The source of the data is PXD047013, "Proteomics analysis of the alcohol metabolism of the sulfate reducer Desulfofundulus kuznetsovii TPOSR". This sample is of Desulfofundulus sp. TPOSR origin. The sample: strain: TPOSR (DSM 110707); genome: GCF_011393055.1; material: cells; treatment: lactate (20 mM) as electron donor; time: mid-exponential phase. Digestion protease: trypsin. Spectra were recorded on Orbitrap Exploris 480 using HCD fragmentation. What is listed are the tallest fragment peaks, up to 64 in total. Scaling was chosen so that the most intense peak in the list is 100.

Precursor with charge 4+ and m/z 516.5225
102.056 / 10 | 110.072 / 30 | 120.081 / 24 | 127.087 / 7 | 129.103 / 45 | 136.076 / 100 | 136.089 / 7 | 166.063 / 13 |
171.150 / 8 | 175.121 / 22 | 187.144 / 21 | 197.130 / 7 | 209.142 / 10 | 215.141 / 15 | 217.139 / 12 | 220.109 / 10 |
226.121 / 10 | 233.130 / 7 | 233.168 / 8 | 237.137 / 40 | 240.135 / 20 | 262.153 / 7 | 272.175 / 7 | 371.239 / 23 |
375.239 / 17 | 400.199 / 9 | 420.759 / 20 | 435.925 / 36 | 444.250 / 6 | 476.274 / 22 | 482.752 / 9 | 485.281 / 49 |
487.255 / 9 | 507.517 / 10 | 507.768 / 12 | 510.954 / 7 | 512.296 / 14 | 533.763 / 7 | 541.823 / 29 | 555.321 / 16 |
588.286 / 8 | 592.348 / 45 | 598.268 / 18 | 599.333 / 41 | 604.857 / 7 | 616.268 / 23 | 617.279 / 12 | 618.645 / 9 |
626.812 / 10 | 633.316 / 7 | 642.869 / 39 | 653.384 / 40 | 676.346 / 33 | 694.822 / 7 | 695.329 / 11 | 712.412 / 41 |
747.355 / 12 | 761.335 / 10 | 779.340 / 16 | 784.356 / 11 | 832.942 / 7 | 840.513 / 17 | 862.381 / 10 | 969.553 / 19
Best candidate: VHYDTYTTIEKISHLSR, probability 99%
Modifications: none; Chemical formula: C92H143N25O29; Mass error: +6.1 ppm; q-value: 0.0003; Source protein: DRTGG domain-containing protein (SAMN02745219_01242, A0A1M6EMC6); Residues: 302-318; Precursor neutral mass: 2062.061 Da; Stretches of unproven order: V1-H2, D4-T5
Identified fragments: 102.056: immonium E, 110.072: immonium H, 136.076: immonium Y, 175.121: y1+, 187.144: int. TI-CO, 197.130: int. TI-H2O, 209.142: a2+, 215.141: int. TI, 237.137: b2+, 262.153: y2+, 375.239: y3+, 400.199: b3+, 420.759: y7++, 476.274: y8-H2O++, 485.281: y8++, 512.296: y4+, 541.823: y9++, 592.348: y10++, 598.268: b5-H2O+, 599.333: y5+, 616.268: b5+, 642.869: y11++, 676.346: b11++, 712.412: y6+, 761.335: b6-H2O+, 779.340: b6+, 840.513: y7+, 862.381: b7-H2O+, 969.553: y8+